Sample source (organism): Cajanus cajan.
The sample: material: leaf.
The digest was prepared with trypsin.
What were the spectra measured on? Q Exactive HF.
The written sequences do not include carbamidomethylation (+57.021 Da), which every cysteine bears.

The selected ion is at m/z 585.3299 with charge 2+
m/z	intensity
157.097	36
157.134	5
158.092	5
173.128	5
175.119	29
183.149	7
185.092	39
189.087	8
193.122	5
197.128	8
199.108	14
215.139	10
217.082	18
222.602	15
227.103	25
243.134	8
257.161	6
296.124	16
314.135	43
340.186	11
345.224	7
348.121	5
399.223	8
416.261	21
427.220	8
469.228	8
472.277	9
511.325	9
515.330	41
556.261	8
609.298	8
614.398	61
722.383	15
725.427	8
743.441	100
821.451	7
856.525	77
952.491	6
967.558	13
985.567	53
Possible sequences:
* SPELEVVAAVR (high)
Molecular formula: C51H88N14O17 | Precursor mass error: +0.1 ppm | Intensity explained: 84% | Bonds covered: 8 of 10 | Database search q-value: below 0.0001 | Species: Cajanus cajan | Observed mass: 1168.645 Da
Fragment annotation: 157.097 = a2, 158.092 = y1-NH3, 175.119 = y1, 185.092 = b2, 199.108 = int(PE-CO), 215.139 = int(EL-CO), 227.103 = int(PE), 243.134 = int(EL), 257.161 = y2-NH3, 296.124 = b3-H2O, 314.135 = b3, 340.186 = int(PEL), 345.224 = y3, 399.223 = a4, 416.261 = y4, 427.220 = b4, 469.228 = int(PELE), 515.330 = y5, 556.261 = b5, 614.398 = y6, 725.427 = y7-H2O, 743.441 = y7, 856.525 = y8, 967.558 = y9-H2O, 985.567 = y9